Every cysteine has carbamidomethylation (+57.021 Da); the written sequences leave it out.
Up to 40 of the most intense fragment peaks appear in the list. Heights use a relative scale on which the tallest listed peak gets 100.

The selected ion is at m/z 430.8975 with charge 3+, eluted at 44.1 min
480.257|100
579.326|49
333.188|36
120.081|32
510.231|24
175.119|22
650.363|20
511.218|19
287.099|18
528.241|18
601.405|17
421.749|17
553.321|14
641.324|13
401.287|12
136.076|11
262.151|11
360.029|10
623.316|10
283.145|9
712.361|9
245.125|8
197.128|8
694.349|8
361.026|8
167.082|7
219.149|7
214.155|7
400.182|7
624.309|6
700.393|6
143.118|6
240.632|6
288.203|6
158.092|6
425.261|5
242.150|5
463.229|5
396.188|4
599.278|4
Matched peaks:
ion	m/z
y1	175.119
y2	262.151
y3	333.188
y4	480.257
y4++	240.632
y5	579.326
y6	650.363
b2	242.150
b6	528.241
b7	641.324
b8	712.361
y1-NH3	158.092
y2-NH3	245.125
y4-NH3	463.229
b5-NH3	396.188
b6-H2O	510.231
b6-NH3	511.218
b7-H2O	623.316
b8-H2O	694.349
a2	214.155
int GGGD	287.099
imm. F	120.081
Candidate sequences:
- QIGGGDIAVFASR (confidence 99%)
PTMs: none
Molecular formula: C56H91N17O18
Calculated mass: 1289.6728 Da
Species: Homo sapiens
Neutral mass: 1289.671 Da

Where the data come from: Sample: Homo sapiens. Digestion: trypsin. The experiment used HCD for fragmentation.